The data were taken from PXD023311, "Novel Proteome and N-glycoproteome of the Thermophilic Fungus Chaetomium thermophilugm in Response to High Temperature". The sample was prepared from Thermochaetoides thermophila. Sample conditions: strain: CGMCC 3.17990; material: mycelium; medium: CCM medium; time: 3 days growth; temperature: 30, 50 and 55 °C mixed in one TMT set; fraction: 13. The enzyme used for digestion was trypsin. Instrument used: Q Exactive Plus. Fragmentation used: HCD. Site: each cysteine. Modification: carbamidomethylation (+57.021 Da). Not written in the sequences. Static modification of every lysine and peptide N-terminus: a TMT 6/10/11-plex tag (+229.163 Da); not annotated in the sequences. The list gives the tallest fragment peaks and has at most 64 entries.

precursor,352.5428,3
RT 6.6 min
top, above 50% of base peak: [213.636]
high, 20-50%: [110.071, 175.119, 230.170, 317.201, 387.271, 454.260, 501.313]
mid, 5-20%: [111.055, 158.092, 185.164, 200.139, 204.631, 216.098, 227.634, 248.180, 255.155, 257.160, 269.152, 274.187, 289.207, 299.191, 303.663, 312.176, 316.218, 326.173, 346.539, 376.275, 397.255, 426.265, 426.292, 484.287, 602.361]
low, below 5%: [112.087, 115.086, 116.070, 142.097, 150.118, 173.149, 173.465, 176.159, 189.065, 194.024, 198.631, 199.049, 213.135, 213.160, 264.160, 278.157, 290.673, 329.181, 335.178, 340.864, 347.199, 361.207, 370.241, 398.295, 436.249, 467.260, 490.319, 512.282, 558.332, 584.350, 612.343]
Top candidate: SHTNLVR
Match confidence: 99%
Modifications: only the fixed ones
Calculated mass: 1054.6086 Da
Precursor error: -1.9 ppm
Explained intensity: 60%
Bonds covered: 6 of 6
Protein: F-box domain-containing protein (CTHT_0019790, G0S361)
Protein positions: 578-584
Species: Chaetomium thermophilum
Neutral mass: 1054.607 Da
What each peak is: 110.07: immonium H, 112.09: immonium R-NH3, 158.09: y1-NH3, 175.12: y1, 185.16: internal LV-CO, 213.16: internal LV, 216.10: internal TN, 227.63: b2^2, 230.17: cleaved tag, 257.16: y2-NH3, 269.15: b3-H2O^2, 274.19: y2, 278.16: b3^2, 289.21: a1, 317.20: b1, 326.17: b4-H2O^2, 329.18: internal TNL, 335.18: b4^2, 346.54: p-H2O^3, 361.21: y6-H2O^2, 370.24: y3-NH3, 387.27: y3, 426.27: a2, 436.25: b2-H2O, 454.26: b2, 484.29: y4-NH3, 501.31: y4, 584.35: y5-H2O, 602.36: y5